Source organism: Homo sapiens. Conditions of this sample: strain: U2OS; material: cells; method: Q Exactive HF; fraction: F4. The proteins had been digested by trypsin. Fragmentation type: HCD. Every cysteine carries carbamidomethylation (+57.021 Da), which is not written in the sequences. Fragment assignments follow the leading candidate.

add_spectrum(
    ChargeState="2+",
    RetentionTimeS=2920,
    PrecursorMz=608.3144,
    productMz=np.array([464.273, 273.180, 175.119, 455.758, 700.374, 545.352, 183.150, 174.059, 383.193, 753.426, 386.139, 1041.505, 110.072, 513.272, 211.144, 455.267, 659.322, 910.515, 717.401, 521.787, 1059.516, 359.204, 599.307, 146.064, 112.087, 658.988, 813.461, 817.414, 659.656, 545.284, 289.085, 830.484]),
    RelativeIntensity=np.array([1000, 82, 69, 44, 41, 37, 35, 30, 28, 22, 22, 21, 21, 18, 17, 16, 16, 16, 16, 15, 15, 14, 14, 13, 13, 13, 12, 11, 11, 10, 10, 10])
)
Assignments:
y1: 175.119
y4: 545.352
y6: 717.401
y6^2: 359.204
y7: 830.484
y8^2: 464.273
y9^2: 521.787
b1: 174.059
b2: 289.085
b3: 386.139
b9: 1041.505
y6-NH3: 700.374
y7-NH3: 813.461
y8-NH3: 910.515
y8-H2O^2: 455.267
y8-NH3^2: 455.758
y9-NH3^2: 513.272
a1: 146.064
p-H2O^2: 599.307
int. PL-CO: 183.150
int. PL: 211.144
int. DPLG: 383.193
imm. R-NH3: 112.087
Leading candidate: (ac)-MDPLGDTLRR
Probability: 99%
PTMs: acetylation on the N-terminus | Backbone bonds with an ion: 6 of 9 | Protein: Aldehyde dehydrogenase family 3 member B1 (ALDH3B1, P43353) | Protein's organism: Homo sapiens | Precursor neutral mass: 1214.614 Da